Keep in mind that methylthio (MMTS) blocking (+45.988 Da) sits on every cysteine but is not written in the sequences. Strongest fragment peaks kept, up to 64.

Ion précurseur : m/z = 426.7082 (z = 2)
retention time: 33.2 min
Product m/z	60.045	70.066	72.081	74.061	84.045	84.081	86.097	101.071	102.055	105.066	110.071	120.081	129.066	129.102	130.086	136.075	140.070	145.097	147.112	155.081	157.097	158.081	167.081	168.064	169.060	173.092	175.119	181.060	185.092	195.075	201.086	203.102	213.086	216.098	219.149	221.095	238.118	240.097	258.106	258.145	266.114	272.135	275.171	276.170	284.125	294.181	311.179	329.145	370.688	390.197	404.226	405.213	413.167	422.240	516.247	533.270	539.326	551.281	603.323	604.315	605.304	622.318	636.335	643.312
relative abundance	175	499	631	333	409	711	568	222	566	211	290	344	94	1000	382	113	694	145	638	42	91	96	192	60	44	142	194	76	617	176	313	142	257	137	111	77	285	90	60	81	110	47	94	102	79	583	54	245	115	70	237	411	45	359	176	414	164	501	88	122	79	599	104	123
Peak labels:
imm. T: 74.061
imm. E-H2O: 84.045
imm. K-NH3: 84.081
imm. Q: 101.071
a1: 102.055
imm. F: 120.081
y1-H2O: 129.102
y1-NH3: 130.086
y1: 147.112
a2: 203.102
b2-H2O: 213.086
y2-H2O: 276.170
b3-H2O: 284.125
y2: 294.181
internal-AEQ: 329.145
y3-H2O: 404.226
y3-NH3: 405.213
b4-H2O: 413.167
y3: 422.240
y4-H2O: 533.270
y4: 551.281
y5: 622.318
Rank 1: ETAEQFK
Certainty: confident
Theoretical neutral mass: 851.4025 Da; Backbone bonds with an ion: 5 of 6; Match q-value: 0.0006; Source protein: Fatty acid synthase subunit alpha (FAS2, P19097); Position in protein: 1139-1145; Protein's organism: Saccharomyces cerevisiae; Precursor neutral mass: 851.402 Da

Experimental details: Species: Saccharomyces cerevisiae. For digestion, trypsin was used. Spectrometer: Q Exactive.